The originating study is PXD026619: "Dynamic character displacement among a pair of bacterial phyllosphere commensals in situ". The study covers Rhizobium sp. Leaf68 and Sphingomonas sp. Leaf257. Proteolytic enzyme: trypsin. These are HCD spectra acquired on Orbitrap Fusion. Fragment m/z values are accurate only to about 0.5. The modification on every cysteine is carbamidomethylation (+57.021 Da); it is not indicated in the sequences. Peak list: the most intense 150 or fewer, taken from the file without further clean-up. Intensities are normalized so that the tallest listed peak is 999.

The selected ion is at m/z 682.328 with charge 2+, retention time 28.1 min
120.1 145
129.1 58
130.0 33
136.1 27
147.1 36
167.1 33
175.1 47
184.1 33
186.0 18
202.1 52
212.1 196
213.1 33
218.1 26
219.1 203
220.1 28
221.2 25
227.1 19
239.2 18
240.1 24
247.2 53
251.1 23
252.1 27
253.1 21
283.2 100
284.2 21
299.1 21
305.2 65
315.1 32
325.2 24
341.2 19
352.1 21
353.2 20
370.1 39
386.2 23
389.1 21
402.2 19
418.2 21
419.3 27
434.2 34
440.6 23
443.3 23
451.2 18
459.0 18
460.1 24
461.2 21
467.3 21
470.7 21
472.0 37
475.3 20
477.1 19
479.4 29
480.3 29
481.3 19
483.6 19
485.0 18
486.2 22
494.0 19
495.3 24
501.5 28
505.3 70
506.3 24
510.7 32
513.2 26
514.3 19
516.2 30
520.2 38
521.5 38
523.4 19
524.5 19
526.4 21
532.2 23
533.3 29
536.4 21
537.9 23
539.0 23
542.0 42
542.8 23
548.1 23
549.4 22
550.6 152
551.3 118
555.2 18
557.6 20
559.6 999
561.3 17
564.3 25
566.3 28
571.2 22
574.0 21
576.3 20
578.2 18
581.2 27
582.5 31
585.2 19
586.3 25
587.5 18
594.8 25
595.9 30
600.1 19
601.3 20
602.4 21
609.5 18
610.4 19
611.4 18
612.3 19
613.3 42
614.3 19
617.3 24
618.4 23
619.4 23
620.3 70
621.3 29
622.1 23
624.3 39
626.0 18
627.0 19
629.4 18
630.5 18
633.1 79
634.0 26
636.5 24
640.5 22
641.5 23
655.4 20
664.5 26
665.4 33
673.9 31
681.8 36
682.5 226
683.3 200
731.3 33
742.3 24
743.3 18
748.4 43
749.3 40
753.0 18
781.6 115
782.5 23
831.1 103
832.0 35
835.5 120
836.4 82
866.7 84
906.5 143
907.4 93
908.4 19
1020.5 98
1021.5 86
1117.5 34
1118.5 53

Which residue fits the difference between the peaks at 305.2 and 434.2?
The peaks are 129.0 apart, matching glutamate (E) with residue mass 129.0.

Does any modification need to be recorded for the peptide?
No modifications to list.

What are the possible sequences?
{"VFPNASQDAESAK": "firm, 99%"}

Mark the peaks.
y1 147.1, y2 218.1, y3 305.2, y4 434.2, y5 505.3, y6 620.3, y7 748.4, y8 835.5, y9 906.5, y10 1020.5, y11 1117.5, y11++ 559.6, b2 247.2, y1-H2O 129.1, y7-NH3 731.3, a2 219.1, immonium F 120.1, y5 isotope 506.3, y6 isotope 621.3, y8 isotope 836.4, y9 isotope 907.4

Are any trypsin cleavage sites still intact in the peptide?
Missed cleavages: none.

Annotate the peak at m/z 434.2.
For m/z 434.2, the assignment is y4: the last 4 residues (ESAK), charge 1+.

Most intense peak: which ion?
The ion at m/z 559.6 is y11++, corresponding to the last 11 residues (PNASQDAESAK), charge 2+.